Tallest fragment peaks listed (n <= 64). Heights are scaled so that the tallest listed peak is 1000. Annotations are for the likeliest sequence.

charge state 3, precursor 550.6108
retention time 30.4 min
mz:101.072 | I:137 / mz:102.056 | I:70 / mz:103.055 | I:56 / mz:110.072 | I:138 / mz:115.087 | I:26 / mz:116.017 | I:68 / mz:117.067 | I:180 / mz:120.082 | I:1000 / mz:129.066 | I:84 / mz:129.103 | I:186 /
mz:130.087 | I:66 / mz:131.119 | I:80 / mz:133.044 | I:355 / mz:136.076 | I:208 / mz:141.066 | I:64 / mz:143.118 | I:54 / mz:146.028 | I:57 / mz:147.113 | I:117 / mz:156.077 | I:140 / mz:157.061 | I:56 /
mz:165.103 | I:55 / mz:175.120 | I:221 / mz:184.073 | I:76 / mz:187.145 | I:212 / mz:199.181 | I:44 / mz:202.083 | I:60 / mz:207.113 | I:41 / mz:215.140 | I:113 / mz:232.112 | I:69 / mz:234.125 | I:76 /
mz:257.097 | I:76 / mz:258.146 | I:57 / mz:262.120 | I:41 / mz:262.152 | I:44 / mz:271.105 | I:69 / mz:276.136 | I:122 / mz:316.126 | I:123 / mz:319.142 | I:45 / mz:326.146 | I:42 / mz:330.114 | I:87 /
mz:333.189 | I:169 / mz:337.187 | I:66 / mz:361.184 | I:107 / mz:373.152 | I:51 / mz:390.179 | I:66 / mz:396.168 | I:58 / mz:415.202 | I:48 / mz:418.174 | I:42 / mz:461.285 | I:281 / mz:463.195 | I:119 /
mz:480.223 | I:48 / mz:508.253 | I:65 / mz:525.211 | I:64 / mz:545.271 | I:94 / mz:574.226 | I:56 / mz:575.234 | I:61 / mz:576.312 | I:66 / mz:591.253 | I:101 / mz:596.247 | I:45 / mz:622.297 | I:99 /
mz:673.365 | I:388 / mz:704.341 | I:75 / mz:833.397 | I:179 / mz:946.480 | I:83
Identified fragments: 101.072 imm Q | 117.067 a1 | 120.082 imm F | 129.103 y1-H2O | 130.087 y1-NH3 | 133.044 imm C(cam) | 147.113 y1 | 184.073 b2-H2O | 202.083 b2 | 234.125 int(NF-CO) | 262.120 int(NF) | 276.136 int(FQ) | 316.126 b3 | 319.142 int(GNF) | 337.187 y6++ | 390.179 int(NFQ) | 461.285 y4 | 463.195 b4 | 574.226 b5-NH3 | 576.312 y5 | 591.253 b5 | 673.365 y6 | 704.341 b6 | 833.397 y7 | 946.480 y8
Putative peptide: (+57.02)-SGNFQLLC(+57.02)PDGTRK
Conf.: 75%

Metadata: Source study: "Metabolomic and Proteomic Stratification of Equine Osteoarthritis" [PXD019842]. Organism: Equus caballus. Sample conditions: material: synovial fluid; extract: native (no depletion). The proteins were cleaved with trypsin. Instrument used: Q Exactive.